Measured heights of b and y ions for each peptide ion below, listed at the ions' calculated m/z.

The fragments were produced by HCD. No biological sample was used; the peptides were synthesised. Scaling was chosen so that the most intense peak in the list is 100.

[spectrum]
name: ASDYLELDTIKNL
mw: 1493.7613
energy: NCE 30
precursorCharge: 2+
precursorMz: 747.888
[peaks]
	159.076: 18 <b2>
	246.145: 28 <y2>
	274.103: 72 <b3>
	374.240: 100 <y3>
	437.167: 39 <b4>
	487.324: 30 <y4>
	550.251: 28 <b5>
	588.372: 11 <y5>
	679.293: 21 <b6>
	703.398: 37 <y6>
	792.377: 14 <b7>
	816.483: 32 <y7>
	945.525: 74 <y8>
	1008.452: 9 <b9>
	1058.609: 37 <y9>
	1221.672: 11 <y10>
	1336.699: 7 <y11>

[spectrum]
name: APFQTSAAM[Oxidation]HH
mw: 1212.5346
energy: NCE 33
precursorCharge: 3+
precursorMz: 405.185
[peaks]
	147.071: 2 <y2(2+)>
	156.077: 100 <y1>
	169.097: 29 <b2>
	220.589: 3 <y3(2+)>
	256.108: 13 <y4(2+)>
	291.626: 9 <y5(2+)>
	293.136: 45 <y2>
	316.166: 12 <b3>
	335.142: 7 <y6(2+)>
	385.666: 3 <y7(2+)>
	440.171: 32 <y3>
	444.224: 16 <b4>
	511.208: 59 <y4>
	545.272: 7 <b5>
	582.245: 38 <y5>
	632.304: 6 <b6>
	669.277: 20 <y6>
	703.341: 3 <b7>
	770.325: 28 <y7>
	898.384: 2 <y8>

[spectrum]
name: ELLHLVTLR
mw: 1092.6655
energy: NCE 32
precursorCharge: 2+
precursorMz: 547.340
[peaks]
	175.119: 32 <y1>
	243.134: 33 <b2>
	288.203: 11 <y2>
	356.218: 2 <b3>
	369.735: 100 <y6(2+)>
	389.251: 20 <y3>
	426.277: 36 <y7(2+)>
	482.819: 10 <y8(2+)>
	488.319: 54 <y4>
	493.277: 14 <b4>
	601.403: 82 <y5>
	606.361: 7 <b5>
	705.429: 3 <b6>
	738.462: 52 <y6>
	851.546: 20 <y7>

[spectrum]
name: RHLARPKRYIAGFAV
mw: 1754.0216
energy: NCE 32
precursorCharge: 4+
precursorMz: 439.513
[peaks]
	118.086: 40 <y1>
	189.123: 9 <y2>
	317.698: 10 <b5(2+)>
	339.218: 2 <b8(3+)>
	393.572: 1 <b9(3+)>
	431.267: 1 <b10(3+)>
	450.266: 3 <y12(3+)>
	454.946: 2 <b11(3+)>
	473.953: 46 <b12(3+)>
	478.288: 1 <b4>
	522.976: 100 <b13(3+)>
	546.655: 60 <b14(3+)>
	710.426: 11 <b12(2+)>
	783.960: 11 <b13(2+)>

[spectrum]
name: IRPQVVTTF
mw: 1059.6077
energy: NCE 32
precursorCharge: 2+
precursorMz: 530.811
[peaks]
	166.086: 75 <y1>
	248.156: 5 <b4(2+)>
	267.134: 73 <y2>
	270.192: 21 <b2>
	297.690: 14 <b5(2+)>
	347.224: 6 <b6(2+)>
	368.182: 5 <y3>
	397.748: 14 <b7(2+)>
	495.304: 28 <b4>
	594.372: 88 <b5>
	693.441: 100 <b6>
	794.488: 61 <b7>
	895.536: 33 <b8>

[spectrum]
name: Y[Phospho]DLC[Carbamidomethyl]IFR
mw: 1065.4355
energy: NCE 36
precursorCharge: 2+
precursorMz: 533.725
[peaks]
	175.119: 46 <y1>
	322.187: 75 <y2>
	359.064: 18 <b2>
	435.271: 62 <y3>
	472.148: 9 <b3>
	595.302: 100 <y4>
	632.179: 2 <b4>
	708.386: 62 <y5>
	823.413: 30 <y6>

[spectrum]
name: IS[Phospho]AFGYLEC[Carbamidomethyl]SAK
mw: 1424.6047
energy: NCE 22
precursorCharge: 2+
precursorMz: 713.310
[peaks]
	147.113: 11 <y1>
	218.150: 6 <y2>
	281.090: 22 <b2>
	305.182: 10 <y3>
	352.127: 11 <b3>
	465.213: 25 <y4>
	499.195: 26 <b4>
	537.750: 8 <y9(2+)>
	556.217: 5 <b5>
	573.268: 5 <y10(2+)>
	594.255: 38 <y5>
	707.339: 75 <y6>
	719.280: 5 <b6>
	832.364: 5 <b7>
	870.403: 34 <y7>
	927.424: 100 <y8>
	1074.492: 42 <y9>
	1145.530: 27 <y10>
	1312.528: 11 <y11>

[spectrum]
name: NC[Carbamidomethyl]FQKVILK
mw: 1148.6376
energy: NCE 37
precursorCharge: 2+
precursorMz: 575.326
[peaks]
	147.113: 100 <y1>
	260.197: 74 <y2>
	275.081: 79 <b2>
	339.655: 3 <b5(2+)>
	373.281: 31 <y3>
	389.189: 1 <b6(2+)>
	422.149: 29 <b3>
	438.289: 11 <y7(2+)>
	472.349: 24 <y4>
	518.305: 27 <y8(2+)>
	550.208: 18 <b4>
	600.444: 24 <y5>
	678.303: 13 <b5>
	728.503: 17 <y6>
	777.371: 41 <b6>
	875.571: 30 <y7>
	890.455: 15 <b7>
	1003.539: 2 <b8>
	1035.602: 4 <y8>

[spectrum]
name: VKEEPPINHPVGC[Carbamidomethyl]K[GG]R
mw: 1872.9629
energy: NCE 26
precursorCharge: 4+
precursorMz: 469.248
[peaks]
	175.119: 2 <y1>
	228.171: 10 <b2>
	243.632: 3 <b4(2+)>
	289.147: 1 <y3(2+)>
	292.158: 22 <b5(2+)>
	340.684: 18 <b6(2+)>
	357.213: 4 <b3>
	415.719: 16 <y6(2+)>
	417.257: 3 <y2>
	431.228: 10 <y10(3+)>
	463.579: 58 <y11(3+)>
	484.248: 14 <y7(2+)>
	486.256: 29 <b4>
	522.777: 4 <b9(2+)>
	541.270: 35 <y8(2+)>
	577.287: 4 <y3>
	583.309: 20 <b5>
	592.305: 12 <y14(3+)>
	597.812: 36 <y9(2+)>
	634.309: 8 <y4>
	646.338: 100 <y10(2+)>
	649.349: 1 <b12(2+)>
	680.361: 2 <b6>
	694.864: 23 <y11(2+)>
	733.377: 2 <y5>
	793.445: 1 <b7>
	830.430: 16 <y6>
	907.488: 2 <b8>